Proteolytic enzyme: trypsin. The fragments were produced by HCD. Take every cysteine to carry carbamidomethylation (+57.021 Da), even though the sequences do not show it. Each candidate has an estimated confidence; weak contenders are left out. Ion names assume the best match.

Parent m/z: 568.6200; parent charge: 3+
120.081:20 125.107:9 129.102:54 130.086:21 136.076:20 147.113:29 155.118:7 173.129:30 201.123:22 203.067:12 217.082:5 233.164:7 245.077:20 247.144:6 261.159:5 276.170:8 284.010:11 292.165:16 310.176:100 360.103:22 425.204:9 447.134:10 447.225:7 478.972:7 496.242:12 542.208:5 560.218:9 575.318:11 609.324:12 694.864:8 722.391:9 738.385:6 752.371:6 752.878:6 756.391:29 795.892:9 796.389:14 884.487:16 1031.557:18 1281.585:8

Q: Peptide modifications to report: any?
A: No modifications to list.

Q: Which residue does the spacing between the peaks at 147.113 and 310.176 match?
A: The residue matching the gap of 163.063 is tyrosine (Y), residue mass 163.063.

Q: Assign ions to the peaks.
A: [(147.113, "y1"), (310.176, "y2"), (425.204, "y3"), (496.242, "y4"), (609.324, "y5"), (756.391, "y6"), (884.487, "y7"), (1031.557, "y8"), (694.864, "y11 2+"), (752.371, "y12 2+"), (795.892, "y13 2+"), (201.123, "b2"), (560.218, "b5"), (129.102, "y1-H2O"), (130.086, "y1-NH3"), (292.165, "y2-H2O"), (738.385, "y6-H2O"), (542.208, "b5-H2O"), (173.129, "a2"), (203.067, "int(SD)"), (217.082, "int(DE-CO)"), (233.164, "int(LF-CO)"), (245.077, "int(DE)"), (261.159, "int(LF)"), (276.170, "int(FK)"), (360.103, "int(DED)"), (447.134, "int(SDED)"), (447.225, "int(FLAD)"), (120.081, "F immonium"), (136.076, "Y immonium"), (752.878, "y12 2+ isotope"), (796.389, "y13 2+ isotope")]

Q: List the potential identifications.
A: LSDEDLFKFLADYK
P(correct): 0.99

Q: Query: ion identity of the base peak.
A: m/z 310.176 represents y2, namely the last 2 residues (YK), charge 1+.

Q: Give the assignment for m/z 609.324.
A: mz=609.324; ion=y5; description=the last 5 residues (LADYK), charge 1+

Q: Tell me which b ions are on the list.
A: b2 and b5.

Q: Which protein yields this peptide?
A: Dedicator of cytokinesis protein 8 (DOCK8, Q8NF50), residues 479 to 492.